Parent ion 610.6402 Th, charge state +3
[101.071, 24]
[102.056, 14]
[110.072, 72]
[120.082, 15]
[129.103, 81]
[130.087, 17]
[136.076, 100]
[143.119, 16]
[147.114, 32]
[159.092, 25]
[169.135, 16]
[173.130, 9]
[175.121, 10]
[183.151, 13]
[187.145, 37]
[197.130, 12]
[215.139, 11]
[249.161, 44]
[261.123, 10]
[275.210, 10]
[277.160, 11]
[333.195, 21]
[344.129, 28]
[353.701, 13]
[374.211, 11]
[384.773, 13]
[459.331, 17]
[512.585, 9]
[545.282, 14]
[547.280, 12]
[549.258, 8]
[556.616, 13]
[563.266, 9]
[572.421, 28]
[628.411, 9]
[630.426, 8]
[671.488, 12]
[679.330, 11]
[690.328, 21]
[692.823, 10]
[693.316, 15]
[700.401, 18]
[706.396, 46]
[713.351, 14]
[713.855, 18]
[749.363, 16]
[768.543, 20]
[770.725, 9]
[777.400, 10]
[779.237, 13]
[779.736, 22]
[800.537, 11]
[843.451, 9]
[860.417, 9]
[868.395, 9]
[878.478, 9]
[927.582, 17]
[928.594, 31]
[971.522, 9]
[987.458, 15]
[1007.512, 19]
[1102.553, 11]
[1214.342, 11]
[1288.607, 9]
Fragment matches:
| m/z | ion |
|---|---|
| 147.114 | y1 |
| 333.195 | y2 |
| 706.396 | y5 |
| 353.701 | y5^2 |
| 843.451 | y6 |
| 971.522 | y7 |
| 1102.553 | y8 |
| 713.351 | y10^2 |
| 277.160 | b2 |
| 987.458 | b7 |
| 692.823 | b10^2 |
| 749.363 | b11^2 |
| 129.103 | y1-H2O |
| 130.087 | y1-NH3 |
| 249.161 | a2 |
| 374.211 | PYL internal |
| 101.071 | Q immonium |
| 110.072 | H immonium |
| 136.076 | Y immonium |
| 159.092 | W immonium |
| 713.855 | y10^2 M+1 |
Proposed peptide: YLQHWMQHPYLWK (confidence 99%)
Modifications: none
Error: +6.3 ppm
Bonds covered: 9 of 12
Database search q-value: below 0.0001
Residues the ladder does not order: Y1-L2, H4-W5, P9-Y10

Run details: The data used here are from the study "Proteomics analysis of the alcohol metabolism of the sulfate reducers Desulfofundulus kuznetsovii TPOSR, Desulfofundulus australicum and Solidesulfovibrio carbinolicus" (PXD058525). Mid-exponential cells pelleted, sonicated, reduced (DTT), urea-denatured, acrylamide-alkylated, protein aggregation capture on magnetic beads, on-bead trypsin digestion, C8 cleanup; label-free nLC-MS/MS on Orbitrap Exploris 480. Sample conditions: material: cells; genotype: wild type; treatment: electron donor: methanol; dose: 20 mM; medium: sulfate basal medium with cobalt and vitamin B12; time: mid-exponential phase. The protein sample was treated with trypsin for digestion. The mass spectrometer used was Orbitrap Exploris 480, with HCD as the fragmentation method.